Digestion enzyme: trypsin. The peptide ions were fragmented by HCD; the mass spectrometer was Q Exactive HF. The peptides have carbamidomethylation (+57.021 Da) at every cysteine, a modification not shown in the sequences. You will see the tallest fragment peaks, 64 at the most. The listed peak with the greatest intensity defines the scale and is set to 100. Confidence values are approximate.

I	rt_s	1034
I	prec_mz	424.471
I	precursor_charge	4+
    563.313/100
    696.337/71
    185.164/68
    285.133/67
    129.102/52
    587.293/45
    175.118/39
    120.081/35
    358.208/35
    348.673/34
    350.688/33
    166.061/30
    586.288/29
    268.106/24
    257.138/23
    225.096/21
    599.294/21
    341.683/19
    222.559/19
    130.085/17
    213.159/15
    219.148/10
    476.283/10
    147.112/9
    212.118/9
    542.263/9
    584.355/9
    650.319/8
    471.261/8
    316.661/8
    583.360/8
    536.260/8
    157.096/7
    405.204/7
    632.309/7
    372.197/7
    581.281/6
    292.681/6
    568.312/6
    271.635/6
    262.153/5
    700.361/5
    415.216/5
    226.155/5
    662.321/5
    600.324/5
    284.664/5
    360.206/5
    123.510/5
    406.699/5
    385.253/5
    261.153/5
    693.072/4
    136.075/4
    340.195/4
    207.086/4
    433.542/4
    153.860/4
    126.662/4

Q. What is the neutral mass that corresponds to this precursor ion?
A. 1693.855 Da, from (m/z − 1.00728) × 4.

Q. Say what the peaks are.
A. 175.118 -> y1, 185.164 -> a2, 213.159 -> b2, 271.635 -> y4^2+, 348.673 -> y6^2+, 405.204 -> y3, 433.542 -> y12^3+, 542.263 -> y4, 568.312 -> b12-H2O^2+, 581.281 -> y11^2+, 599.294 -> y5, 696.337 -> y6

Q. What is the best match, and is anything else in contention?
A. VLPSHSGIAHPGHTER
Certainty: secure